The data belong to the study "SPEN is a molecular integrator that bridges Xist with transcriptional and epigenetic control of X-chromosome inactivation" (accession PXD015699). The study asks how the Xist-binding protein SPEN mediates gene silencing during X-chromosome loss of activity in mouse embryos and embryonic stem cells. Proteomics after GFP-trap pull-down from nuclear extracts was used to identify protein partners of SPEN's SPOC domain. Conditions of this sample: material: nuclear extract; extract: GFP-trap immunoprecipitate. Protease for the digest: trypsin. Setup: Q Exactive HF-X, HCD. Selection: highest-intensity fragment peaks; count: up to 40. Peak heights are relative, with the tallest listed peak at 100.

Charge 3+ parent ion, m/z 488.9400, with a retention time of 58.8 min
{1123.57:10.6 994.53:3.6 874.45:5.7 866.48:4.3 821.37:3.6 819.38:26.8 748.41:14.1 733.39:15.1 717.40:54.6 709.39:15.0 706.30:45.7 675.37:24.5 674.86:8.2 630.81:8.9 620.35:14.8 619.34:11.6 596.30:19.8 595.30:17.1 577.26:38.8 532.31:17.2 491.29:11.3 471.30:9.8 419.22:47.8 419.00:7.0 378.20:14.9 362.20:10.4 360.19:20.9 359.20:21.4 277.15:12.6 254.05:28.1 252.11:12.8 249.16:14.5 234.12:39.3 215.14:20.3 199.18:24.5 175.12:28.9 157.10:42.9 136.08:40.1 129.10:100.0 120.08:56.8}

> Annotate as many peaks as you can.
362.20,y4
419.22,y5
532.31,y6
619.34,y7
733.39,y8
215.14,b2
378.20,b3
491.29,b4
129.10,y1-H2O
360.19,b3-H2O
136.08,imm Y

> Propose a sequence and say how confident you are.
{"LTYLLQNSLGGSAK": 0.99}

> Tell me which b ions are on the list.
b2, b3 and b4.

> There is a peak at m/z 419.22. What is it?
That peak, m/z 419.22, is y5: the last 5 residues (GGSAK), charge 1+.